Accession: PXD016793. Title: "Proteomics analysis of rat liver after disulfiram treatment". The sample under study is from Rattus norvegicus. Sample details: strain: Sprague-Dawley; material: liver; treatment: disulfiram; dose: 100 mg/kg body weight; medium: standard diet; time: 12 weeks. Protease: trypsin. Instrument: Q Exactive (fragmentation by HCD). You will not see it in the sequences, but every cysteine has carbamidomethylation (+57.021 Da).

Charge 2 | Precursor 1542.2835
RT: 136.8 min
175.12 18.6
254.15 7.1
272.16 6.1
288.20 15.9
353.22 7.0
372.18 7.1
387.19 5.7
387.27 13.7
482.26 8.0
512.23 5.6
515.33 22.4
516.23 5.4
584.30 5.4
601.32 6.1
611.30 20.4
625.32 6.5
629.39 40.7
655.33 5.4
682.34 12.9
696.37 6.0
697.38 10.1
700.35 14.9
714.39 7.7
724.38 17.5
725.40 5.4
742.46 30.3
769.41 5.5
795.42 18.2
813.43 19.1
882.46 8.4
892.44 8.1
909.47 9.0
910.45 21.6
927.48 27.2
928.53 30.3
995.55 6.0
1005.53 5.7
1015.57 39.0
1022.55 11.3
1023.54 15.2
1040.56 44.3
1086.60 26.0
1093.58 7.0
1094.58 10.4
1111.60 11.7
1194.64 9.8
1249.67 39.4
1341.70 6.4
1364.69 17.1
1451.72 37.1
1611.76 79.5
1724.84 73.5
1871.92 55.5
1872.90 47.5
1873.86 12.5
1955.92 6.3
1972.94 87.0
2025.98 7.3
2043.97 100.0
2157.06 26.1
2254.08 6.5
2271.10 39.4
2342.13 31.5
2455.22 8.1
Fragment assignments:
175.12 y1
254.15 b3-H2O
272.16 b3
288.20 y2
353.22 b4-H2O
372.18 internal EEL
387.19 internal GTVE
387.27 y3
482.26 b5-H2O
515.33 y5
611.30 b6-H2O
724.38 b7-H2O
742.46 y7
795.42 b8-H2O
813.43 b8
909.47 b9-H2O
910.45 b9-NH3
927.48 b9
928.53 y8
1015.57 y9
1022.55 b10-H2O
1023.54 b10-NH3
1040.56 b10
1086.60 y10
1093.58 b11-H2O
1094.58 b11-NH3
1111.60 b11
1194.64 b12-H2O
1249.67 y11
1341.70 b13-H2O
1364.69 y12
1451.72 y13
1611.76 y14
1724.84 y15
1871.92 y16
1955.92 y17-NH3
1972.94 y17
2025.98 y18-H2O
2043.97 y18
2157.06 y19
2254.08 y20-NH3
2271.10 y20
Top candidate: LGTVEELANLATFLCSDYASWINGAVIR
How sure: high
PTMs: only the fixed ones | Mass error: +2.9 ppm | Protein: 2,4-dienoyl-CoA reductase [(3E)-enoyl-CoA-producing], mitochondrial (Decr1, Q64591) | Species: Rattus norvegicus | Precursor neutral mass: 3082.552 Da